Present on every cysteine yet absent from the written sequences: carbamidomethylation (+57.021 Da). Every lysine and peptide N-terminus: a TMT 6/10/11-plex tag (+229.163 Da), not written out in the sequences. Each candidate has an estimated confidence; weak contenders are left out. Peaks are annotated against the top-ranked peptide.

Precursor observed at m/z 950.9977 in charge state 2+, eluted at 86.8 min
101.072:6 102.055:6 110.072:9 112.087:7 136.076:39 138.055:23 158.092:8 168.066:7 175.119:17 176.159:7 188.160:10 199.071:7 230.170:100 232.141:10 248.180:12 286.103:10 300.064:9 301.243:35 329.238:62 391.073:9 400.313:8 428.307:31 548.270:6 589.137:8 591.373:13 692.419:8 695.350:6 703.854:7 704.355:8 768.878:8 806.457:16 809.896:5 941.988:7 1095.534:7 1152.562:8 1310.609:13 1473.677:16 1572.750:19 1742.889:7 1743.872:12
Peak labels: 175.119: y1, 232.141: y2, 806.457: y7, 1310.609: y11, 1473.677: y12, 1572.750: y13, 329.238: b1, 428.307: b2, 591.373: b3, 692.419: b4, 1095.534: b7, 1152.562: b8, 158.092: y1-NH3, 301.243: a1, 400.313: a2, 941.988: prec-H2O 2+, 101.072: Imm-Q, 102.055: Imm-E, 112.087: Imm-R-NH3, 136.076: Imm-Y, 230.170: tag ion
Putative IDs: {"VVYTCNEGYQLIGR": "high"}
Modified residues: only the fixed ones | Error: +4.9 ppm | Bonds covered: 8 of 13 | Species: Canis lupus | Precursor neutral mass: 1899.981 Da | Order taken from the database: C5-E7, Y9-I12

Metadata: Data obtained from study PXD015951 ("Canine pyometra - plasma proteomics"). Taxon: Canis lupus familiaris. Proteins were subjected to digestion with trypsin. The instrument was Q Exactive Plus.